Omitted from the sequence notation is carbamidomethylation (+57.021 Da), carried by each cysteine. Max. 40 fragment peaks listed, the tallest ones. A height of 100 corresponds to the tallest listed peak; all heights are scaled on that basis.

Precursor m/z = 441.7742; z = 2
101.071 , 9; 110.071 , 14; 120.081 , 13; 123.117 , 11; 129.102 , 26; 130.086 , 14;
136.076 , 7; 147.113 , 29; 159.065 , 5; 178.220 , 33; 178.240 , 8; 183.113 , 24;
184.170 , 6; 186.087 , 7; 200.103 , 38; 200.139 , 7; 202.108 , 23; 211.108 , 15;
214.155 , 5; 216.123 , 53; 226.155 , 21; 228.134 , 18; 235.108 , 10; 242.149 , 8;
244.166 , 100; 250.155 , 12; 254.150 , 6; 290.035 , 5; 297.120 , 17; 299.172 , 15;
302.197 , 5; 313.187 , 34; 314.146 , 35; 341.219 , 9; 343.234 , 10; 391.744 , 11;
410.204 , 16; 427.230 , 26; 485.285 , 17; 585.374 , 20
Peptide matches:
1. LNAQLVPK: 0.99
Mods: none; Calculated mass: 881.5335 Da; Backbone bonds with an ion: 6 of 7; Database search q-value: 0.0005; Residues the ladder does not order: L1-N2
Fragment annotation: y2 (244.166), int. NAQ (314.146), int. AQL (313.187), y1 (147.113), b4 (427.230), y1-H2O (129.102), y2-H2O (226.155), b2 (228.134), b4-NH3 (410.204), b3 (299.172), b2-NH3 (211.108), y1-NH3 (130.086), y3 (343.234), immonium Q (101.071), int. QLV (341.219), a2 (200.139)

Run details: Sample from Arabidopsis thaliana. Recorded for this sample: strain: Col-0; method: IP-MS, 140 min gradient, Orbitrap. Digestion: trypsin. Fragmentation | HCD.